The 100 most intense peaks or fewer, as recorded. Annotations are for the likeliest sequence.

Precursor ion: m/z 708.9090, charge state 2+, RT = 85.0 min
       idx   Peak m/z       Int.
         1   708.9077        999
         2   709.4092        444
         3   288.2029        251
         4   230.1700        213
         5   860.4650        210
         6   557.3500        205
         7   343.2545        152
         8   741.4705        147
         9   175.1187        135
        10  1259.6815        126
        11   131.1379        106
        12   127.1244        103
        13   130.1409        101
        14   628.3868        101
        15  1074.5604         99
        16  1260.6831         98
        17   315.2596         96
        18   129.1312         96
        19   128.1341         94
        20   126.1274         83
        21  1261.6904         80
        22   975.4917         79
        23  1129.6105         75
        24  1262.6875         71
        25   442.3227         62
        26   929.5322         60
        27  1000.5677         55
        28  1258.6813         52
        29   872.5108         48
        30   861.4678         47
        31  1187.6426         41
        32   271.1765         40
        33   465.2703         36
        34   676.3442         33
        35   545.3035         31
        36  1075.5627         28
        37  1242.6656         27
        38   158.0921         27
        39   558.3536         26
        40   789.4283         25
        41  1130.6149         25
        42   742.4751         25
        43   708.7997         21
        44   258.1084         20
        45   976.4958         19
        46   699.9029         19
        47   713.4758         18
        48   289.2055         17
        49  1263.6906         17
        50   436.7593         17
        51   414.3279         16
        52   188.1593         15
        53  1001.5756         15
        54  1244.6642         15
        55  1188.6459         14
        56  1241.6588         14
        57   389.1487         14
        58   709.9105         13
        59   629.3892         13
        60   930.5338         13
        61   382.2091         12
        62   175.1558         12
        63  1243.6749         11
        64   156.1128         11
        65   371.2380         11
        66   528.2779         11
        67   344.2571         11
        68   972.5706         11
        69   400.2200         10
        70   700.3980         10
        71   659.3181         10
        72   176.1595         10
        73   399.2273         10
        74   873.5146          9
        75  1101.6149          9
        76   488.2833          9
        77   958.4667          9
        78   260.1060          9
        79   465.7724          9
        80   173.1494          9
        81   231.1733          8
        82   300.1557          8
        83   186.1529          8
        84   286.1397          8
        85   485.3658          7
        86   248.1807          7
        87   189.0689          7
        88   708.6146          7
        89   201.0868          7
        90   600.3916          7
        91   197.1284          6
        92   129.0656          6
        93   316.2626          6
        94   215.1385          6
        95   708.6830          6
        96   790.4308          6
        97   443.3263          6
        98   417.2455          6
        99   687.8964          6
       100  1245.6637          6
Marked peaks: 175.1187 = y1 +R; 288.2029 = y2 +I; 417.2455 = y3 +E; 488.2833 = y4 +A; 545.3035 = y5 +G; 676.3442 = y6 +M; 789.4283 = y7 +L; 860.4650 = y8 +A; 975.4917 = y9 +D; 1074.5604 = y10 +V; 343.2545 = b1 +(+229.16)-L; 442.3227 = b2 +V; 557.3500 = b3 +D; 628.3868 = b4 +A; 741.4705 = b5 +L; 872.5108 = b6 +M; 929.5322 = b7 +G; 1000.5677 = b8 +A; 1129.6105 = b9 +E; 158.0921 = y1-NH3; 271.1765 = y2-NH3; 400.2200 = y3-NH3; 528.2779 = y5-NH3; 659.3181 = y6-NH3; 958.4667 = y9-NH3; 315.2596 = a1; 414.3279 = a2; 600.3916 = a4; 713.4758 = a5; 972.5706 = a8; 1101.6149 = a9; 699.9029 = precursor-H2O^2; 708.9077 = precursor^2; 129.0656 = internal GA; 189.0689 = internal MG; 201.0868 = internal AE; 258.1084 = internal GAE; 260.1060 = internal MGA; 286.1397 = internal VDA; 300.1557 = internal DAL; 389.1487 = internal MGAE; 230.1700 = tag ion; 126.1274 = reporter ion; 127.1244 = reporter ion; 128.1341 = reporter ion; 129.1312 = reporter ion; 130.1409 = reporter ion; 131.1379 = reporter ion; 231.1733 = tag ion iso1; 289.2055 = y2 iso1; 316.2626 = a1 iso1; 344.2571 = b1 iso1; 443.3263 = b2 iso1; 558.3536 = b3 iso1; 629.3892 = b4 iso1; 700.3980 = precursor-H2O^2 iso1; 709.4092 = precursor^2 iso1; 709.9105 = precursor^2 iso2; 742.4751 = b5 iso1; 790.4308 = y7 iso1; 861.4678 = y8 iso1; 873.5146 = b6 iso1; 930.5338 = b7 iso1; 976.4958 = y9 iso1; 1001.5756 = b8 iso1; 1075.5627 = y10 iso1; 1130.6149 = b9 iso1
First choice: (+229.16)-LVDALMGAEIR - 0.99
Modifications: a TMT 6/10/11-plex tag on the N-terminus
Precursor error: +1.8 ppm
Explained intensity: 85%
Backbone bonds with an ion: 10 of 10
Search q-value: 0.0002
Source protein: Protein deacetylase HDAC6 (Hdac6, Q9Z2V5)
Residues: 193-203
Species: Mus musculus
Neutral mass: 1415.803 Da

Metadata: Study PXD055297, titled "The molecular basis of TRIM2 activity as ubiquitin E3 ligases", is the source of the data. The study's record names Homo sapiens and Mus musculus. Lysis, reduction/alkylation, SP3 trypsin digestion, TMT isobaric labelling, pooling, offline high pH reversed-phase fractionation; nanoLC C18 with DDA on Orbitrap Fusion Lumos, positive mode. Experimental condition: method: TMT isobaric labelling, high pH reversed-phase fractionation, nanoLC-MS/MS DDA; fraction: fraction 3. Proteins were cut into peptides with trypsin. Method used for fragmentation: HCD.